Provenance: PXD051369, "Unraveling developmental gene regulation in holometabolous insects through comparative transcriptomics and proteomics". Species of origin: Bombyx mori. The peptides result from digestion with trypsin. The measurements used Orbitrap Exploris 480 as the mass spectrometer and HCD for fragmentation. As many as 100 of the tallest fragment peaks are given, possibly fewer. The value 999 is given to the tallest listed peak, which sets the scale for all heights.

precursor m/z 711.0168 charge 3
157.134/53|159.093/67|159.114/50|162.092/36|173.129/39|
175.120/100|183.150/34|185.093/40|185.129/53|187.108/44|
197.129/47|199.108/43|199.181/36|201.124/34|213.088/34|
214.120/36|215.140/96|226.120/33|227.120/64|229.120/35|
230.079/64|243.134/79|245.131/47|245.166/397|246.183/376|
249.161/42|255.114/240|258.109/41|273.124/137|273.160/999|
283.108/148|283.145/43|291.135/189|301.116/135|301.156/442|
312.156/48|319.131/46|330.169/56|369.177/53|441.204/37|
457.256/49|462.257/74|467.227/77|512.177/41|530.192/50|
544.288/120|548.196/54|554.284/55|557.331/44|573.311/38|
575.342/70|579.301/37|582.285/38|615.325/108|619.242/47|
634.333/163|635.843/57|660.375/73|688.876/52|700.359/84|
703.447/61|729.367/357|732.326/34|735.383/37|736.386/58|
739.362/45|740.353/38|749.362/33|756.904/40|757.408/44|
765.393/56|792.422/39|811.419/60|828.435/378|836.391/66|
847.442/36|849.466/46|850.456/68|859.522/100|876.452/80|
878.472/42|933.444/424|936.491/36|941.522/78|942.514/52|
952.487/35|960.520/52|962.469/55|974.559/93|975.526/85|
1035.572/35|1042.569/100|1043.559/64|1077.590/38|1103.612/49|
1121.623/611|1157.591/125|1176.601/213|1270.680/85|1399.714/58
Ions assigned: 175.120 = y1+, 634.333 = y6+, 749.362 = y7+, 836.391 = y8+, 933.444 = y9+, 467.227 = y9++, 258.109 = b3+, 739.362 = b8+, 732.326 = y7-NH3+
Proposed sequence: EAGLPDGVVNFVPSDGPTFGR (0.90)
Share of listed intensity explained: 10%
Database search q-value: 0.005
Taxon: Bombyx mori
Residues whose order the peaks leave open: E1-G3, L4-V8, V9-V12, G16-G20